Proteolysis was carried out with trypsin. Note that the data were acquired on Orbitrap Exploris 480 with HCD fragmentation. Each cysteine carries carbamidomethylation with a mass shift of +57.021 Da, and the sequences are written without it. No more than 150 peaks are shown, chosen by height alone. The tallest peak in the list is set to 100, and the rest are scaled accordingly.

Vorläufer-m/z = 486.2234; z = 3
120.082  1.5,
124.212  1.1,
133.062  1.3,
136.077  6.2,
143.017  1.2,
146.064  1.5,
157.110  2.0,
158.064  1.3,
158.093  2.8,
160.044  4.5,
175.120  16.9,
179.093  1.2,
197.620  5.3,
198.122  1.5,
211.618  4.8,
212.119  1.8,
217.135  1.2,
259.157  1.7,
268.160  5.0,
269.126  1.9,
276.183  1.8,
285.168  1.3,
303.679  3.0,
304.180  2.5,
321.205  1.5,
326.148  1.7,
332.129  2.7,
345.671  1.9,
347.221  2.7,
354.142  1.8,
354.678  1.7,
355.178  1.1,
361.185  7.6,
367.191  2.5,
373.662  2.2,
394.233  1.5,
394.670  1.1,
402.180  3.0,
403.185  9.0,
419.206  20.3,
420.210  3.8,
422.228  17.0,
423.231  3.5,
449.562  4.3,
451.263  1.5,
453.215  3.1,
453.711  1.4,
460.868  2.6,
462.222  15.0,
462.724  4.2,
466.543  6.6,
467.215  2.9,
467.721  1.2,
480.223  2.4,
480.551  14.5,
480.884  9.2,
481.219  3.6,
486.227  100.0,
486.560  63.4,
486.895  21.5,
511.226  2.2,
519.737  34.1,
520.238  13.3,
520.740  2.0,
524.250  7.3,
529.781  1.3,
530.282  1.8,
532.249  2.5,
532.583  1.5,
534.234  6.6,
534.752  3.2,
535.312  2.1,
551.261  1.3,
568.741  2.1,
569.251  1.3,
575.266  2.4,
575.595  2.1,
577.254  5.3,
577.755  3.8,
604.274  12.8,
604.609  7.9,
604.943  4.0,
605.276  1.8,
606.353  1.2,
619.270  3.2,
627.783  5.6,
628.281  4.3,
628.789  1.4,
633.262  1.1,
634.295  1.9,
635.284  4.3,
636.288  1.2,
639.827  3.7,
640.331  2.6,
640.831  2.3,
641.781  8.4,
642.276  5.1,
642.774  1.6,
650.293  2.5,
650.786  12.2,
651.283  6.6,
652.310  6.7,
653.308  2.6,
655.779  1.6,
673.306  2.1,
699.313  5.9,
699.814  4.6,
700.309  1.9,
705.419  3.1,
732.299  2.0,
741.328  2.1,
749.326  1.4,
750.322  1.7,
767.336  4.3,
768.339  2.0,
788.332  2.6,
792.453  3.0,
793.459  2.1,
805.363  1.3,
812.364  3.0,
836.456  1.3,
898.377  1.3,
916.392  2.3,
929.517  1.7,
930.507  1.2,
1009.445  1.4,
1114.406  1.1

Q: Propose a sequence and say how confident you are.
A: {"RFDDRDQYGER": 0.99}

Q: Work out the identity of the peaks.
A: [(175.12, "y1"), (361.19, "y3"), (524.25, "y4"), (652.31, "y5"), (767.34, "y6"), (462.22, "y7++"), (519.74, "y8++"), (650.79, "y10++"), (419.21, "b3"), (534.23, "b4"), (345.67, "b5++"), (805.36, "b6"), (403.19, "b6++"), (467.22, "b7++"), (577.25, "b9++"), (641.78, "b10++"), (157.11, "y1-H2O"), (158.09, "y1-NH3"), (634.30, "y5-H2O"), (635.28, "y5-NH3"), (749.33, "y6-H2O"), (453.22, "y7-H2O++"), (453.71, "y7-NH3++"), (511.23, "y8-NH3++"), (402.18, "b3-NH3"), (673.31, "b5-NH3"), (788.33, "b6-NH3"), (394.67, "b6-NH3++"), (916.39, "b7-NH3"), (568.74, "b9-NH3++"), (633.26, "b10-NH3++"), (276.18, "a2"), (480.22, "prec-H2O+++"), (480.55, "prec-NH3+++"), (486.23, "prec+++"), (120.08, "imm(F)"), (136.08, "imm(Y)"), (420.21, "b3 13C"), (462.72, "y7++ 13C"), (480.88, "prec-NH3+++ 13C"), (481.22, "prec-NH3+++ 13C2"), (486.56, "prec+++ 13C"), (486.90, "prec+++ 13C2"), (520.24, "y8++ 13C"), (520.74, "y8++ 13C2"), (577.76, "b9++ 13C"), (636.29, "y5-NH3 13C"), (651.28, "y10++ 13C"), (653.31, "y5 13C"), (768.34, "y6 13C")]

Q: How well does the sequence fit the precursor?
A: Error in ppm: -0.5 (calculated m/z 486.2236).